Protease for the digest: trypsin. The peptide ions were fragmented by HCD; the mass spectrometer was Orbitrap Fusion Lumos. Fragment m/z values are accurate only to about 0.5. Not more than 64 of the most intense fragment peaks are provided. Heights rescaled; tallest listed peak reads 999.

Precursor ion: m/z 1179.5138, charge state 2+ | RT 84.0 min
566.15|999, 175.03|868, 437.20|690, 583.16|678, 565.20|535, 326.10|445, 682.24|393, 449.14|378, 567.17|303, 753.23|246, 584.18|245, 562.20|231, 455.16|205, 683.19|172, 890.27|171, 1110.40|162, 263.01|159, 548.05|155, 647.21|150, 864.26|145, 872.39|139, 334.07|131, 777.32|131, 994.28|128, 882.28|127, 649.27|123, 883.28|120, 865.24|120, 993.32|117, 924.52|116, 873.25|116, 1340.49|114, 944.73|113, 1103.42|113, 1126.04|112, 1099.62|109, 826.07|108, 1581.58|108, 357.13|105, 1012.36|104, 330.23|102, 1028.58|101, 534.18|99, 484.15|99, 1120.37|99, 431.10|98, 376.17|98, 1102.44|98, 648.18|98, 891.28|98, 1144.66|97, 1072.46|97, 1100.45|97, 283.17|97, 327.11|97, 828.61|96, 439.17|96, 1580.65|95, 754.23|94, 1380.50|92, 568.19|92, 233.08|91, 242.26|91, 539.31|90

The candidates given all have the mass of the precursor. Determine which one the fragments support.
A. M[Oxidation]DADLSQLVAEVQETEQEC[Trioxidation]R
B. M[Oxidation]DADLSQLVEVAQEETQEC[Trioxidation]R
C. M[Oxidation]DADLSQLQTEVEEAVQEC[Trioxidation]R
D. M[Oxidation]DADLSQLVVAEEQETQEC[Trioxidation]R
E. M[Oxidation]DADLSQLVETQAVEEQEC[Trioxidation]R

C, sequence M[Oxidation]DADLSQLQTEVEEAVQEC[Trioxidation]R. Matching b and y ions: 12 for A, 12 for B, 17 for C, 12 for D and 12 for E.

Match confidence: probable, 90%
Fragment ions:
m/z 175.03: y_1
m/z 326.10: y_2
m/z 455.16: y_3
m/z 583.16: y_4
m/z 682.24: y_5
m/z 753.23: y_6
m/z 882.28: y_7
m/z 1110.40: y_9
m/z 1340.49: y_11
m/z 1581.58: y_13
m/z 263.01: b_2
m/z 334.07: b_3
m/z 449.14: b_4
m/z 562.20: b_5
m/z 649.27: b_6
m/z 777.32: b_7
m/z 890.27: b_8
m/z 565.20: y_4-H2O
m/z 566.15: y_4-NH3
m/z 864.26: y_7-H2O
m/z 993.32: y_8-H2O
m/z 994.28: y_8-NH3
m/z 431.10: b_4-H2O
m/z 872.39: b_8-H2O
m/z 1102.44: b_10-NH3
m/z 534.18: a_5
m/z 567.17: y_4-NH3 13C
m/z 584.18: y_4 13C
m/z 683.19: y_5 13C
m/z 754.23: y_6 13C
m/z 891.28: b_8 13C